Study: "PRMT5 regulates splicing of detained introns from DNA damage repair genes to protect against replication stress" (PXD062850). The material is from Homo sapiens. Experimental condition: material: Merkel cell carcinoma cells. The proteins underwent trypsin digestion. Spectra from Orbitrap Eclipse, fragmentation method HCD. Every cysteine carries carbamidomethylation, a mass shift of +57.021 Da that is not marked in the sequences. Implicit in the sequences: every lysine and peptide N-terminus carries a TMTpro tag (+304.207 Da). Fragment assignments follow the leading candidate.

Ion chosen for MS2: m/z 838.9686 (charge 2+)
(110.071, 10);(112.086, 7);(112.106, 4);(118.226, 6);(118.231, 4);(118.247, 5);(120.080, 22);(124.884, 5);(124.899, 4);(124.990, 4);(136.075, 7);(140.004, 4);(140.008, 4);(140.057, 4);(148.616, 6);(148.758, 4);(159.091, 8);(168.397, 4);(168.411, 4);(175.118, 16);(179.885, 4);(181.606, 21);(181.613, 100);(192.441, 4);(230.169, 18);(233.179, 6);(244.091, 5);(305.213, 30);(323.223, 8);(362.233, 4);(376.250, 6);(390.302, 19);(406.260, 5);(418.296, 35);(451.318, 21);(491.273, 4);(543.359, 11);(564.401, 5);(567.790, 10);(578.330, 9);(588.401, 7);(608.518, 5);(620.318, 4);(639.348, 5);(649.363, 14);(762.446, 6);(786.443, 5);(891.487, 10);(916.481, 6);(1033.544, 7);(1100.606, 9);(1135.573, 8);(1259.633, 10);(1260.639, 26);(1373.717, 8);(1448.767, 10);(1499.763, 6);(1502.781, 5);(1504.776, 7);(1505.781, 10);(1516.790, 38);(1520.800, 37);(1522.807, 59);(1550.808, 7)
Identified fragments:
112.086 → immonium R-NH3
175.118 → y1
305.213 → intact tag
390.302 → a1
418.296 → b1
543.359 → y5
578.330 → b2
649.363 → b3
762.446 → b4
786.443 → y7
891.487 → b5
1259.633 → y11
Peptide call: ICALENELAALR, 99%
Molecular formula: C66[13C]7H126N18[15N]2O22S
Calculated monoisotopic mass: 1675.9252 Da
Precursor error: -1.5 ppm
Source protein: Mitochondrial fission regulator 1 (MTFR1, Q15390)
Position in protein: 144-155
Order not fixed by the main ion series: N6-E7, L8-L11